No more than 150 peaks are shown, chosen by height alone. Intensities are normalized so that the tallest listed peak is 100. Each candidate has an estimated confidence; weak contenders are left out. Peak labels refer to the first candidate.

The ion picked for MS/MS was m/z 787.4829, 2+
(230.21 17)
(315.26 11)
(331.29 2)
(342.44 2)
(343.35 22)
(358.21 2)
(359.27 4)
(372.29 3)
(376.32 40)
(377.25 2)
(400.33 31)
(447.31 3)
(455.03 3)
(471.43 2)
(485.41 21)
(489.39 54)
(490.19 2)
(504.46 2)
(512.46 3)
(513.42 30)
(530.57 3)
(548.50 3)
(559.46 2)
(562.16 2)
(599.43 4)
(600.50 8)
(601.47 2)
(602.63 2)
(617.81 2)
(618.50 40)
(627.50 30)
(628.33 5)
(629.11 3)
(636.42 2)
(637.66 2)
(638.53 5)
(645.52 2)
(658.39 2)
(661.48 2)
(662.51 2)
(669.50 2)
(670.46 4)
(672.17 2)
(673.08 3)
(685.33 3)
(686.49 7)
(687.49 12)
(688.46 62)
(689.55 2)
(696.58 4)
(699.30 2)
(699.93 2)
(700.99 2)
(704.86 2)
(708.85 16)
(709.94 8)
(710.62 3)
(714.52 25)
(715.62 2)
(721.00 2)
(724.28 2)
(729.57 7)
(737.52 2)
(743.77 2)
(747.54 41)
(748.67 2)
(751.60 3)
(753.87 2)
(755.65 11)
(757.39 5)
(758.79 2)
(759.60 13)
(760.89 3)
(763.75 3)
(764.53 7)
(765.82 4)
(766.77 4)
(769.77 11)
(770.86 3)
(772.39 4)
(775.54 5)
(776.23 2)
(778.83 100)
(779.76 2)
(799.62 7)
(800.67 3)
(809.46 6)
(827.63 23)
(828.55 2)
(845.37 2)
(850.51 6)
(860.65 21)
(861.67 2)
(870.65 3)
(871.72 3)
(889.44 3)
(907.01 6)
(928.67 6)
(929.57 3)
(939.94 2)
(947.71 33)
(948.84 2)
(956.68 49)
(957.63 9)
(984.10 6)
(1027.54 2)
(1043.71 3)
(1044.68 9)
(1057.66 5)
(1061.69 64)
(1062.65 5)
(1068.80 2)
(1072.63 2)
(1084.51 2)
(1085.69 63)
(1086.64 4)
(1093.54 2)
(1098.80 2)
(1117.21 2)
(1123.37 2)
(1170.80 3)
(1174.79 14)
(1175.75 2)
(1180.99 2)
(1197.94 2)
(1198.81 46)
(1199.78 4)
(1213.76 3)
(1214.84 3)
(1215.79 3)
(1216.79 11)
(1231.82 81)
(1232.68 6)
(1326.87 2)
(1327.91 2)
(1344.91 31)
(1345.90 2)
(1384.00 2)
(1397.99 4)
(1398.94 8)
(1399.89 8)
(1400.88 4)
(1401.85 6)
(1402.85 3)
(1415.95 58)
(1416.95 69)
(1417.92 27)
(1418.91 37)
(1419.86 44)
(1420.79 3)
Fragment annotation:
315.26 a1
343.35 b1
372.29 a2
376.32 y1
377.25 y1 isotope
400.33 b2
485.41 a3
489.39 y2
513.42 b3
599.43 a4
600.50 y3-H2O
618.50 y3
627.50 b4
628.33 b4 isotope
686.49 a5
696.58 b5-H2O
714.52 b5
715.62 b5 isotope
729.57 y4-H2O
747.54 y4
748.67 y4 isotope
778.83 precursor-H2O^2
799.62 a6
827.63 b6
828.55 b6 isotope
860.65 y5
861.67 y5 isotope
928.67 a7
947.71 y6
948.84 y6 isotope
956.68 b7
957.63 b7 isotope
1043.71 y7-H2O
1044.68 y7-NH3
1057.66 a8
1061.69 y7
1062.65 y7 isotope
1085.69 b8
1086.64 b8 isotope
1170.80 a9
1174.79 y8
1175.75 y8 isotope
1198.81 b9
1199.78 b9 isotope
1213.76 y9-H2O
1214.84 y9-NH3
1231.82 y9
1232.68 y9 isotope
Sequence: (+229.16)-LGINSLQ(+0.98)ELK(+229.16) (high)
Modifications: a TMT 6/10/11-plex tag on the N-terminus, deamidation on Q7 and a TMT 6/10/11-plex tag on K10
Error: +1.3 ppm
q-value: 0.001
Source protein: Tumor protein D52 (TPD52, P55327)
Precursor neutral mass: 1572.951 Da
Residues whose order the peaks leave open: none

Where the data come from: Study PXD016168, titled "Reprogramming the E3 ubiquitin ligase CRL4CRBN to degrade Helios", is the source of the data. The sample originates from Homo sapiens. The protease used was trypsin. Acquired on Orbitrap Fusion Lumos with CID. Fragments were measured at unit resolution, so match them within 0.5 m/z.